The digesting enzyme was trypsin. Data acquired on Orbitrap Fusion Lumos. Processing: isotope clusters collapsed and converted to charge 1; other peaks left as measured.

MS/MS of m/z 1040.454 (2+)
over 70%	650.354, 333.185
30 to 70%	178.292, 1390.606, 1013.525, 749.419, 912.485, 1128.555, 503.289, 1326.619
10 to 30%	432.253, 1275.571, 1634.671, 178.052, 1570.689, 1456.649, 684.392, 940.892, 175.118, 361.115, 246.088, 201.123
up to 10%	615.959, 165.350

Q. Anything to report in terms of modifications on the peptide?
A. Yes. Present: oxidation on M8.

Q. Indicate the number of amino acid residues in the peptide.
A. Length: 18 residues.

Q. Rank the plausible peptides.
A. VTMNDEDM[Oxidation]DTYVFAVGTR
ID confidence: confident

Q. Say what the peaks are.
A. {"175.12": "y1", "333.19": "y3", "432.25": "y4", "503.29": "y5", "650.35": "y6", "749.42": "y7", "912.49": "y8", "1013.53": "y9", "1128.56": "y10", "1275.57": "y11", "1390.61": "y12", "1634.67": "y14", "201.12": "b2", "1326.62": "y12-CH4SO", "1570.69": "y14-CH4SO", "246.09": "int. MN", "361.12": "int. MND"}

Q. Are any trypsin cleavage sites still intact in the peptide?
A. Zero missed sites.

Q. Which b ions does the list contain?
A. b2.